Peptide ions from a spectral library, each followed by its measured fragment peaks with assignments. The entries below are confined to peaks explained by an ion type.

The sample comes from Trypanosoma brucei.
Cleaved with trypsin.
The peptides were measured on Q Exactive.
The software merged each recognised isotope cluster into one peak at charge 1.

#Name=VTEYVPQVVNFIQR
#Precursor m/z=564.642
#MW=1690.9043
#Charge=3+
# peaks
(102.06,118) <imm(E)>
(120.08,616) <imm(F)>
(136.08,873) <imm(Y)>
(173.13,225) <a2>
(175.12,567) <y1>
(183.11,220) <b2-H2O>
(201.12,127) <b2>
(214.12,190) <int VN>
(226.12,483) <int PQ>
(293.11,91) <int EY>
(325.19,220) <int VPQ>
(394.16,152) <int TEY>
(493.23,203) <b4>
(592.30,206) <b5>
(677.37,1000) <y5>
(776.44,656) <y6>
(875.51,304) <y7>
(1100.62,277) <y9>
Conf.: 0.99

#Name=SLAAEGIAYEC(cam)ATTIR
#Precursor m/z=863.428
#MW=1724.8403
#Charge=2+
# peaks
(136.08,350) <imm(Y)>
(173.13,403) <a2>
(175.12,366) <y1>
(201.12,456) <b2>
(272.16,559) <b3>
(343.20,130) <b4>
(850.41,108) <y7>
(1013.46,632) <y8>
(1084.51,1000) <y9>
(1254.60,391) <y11>
(1383.64,115) <y12>
Conf.: 0.99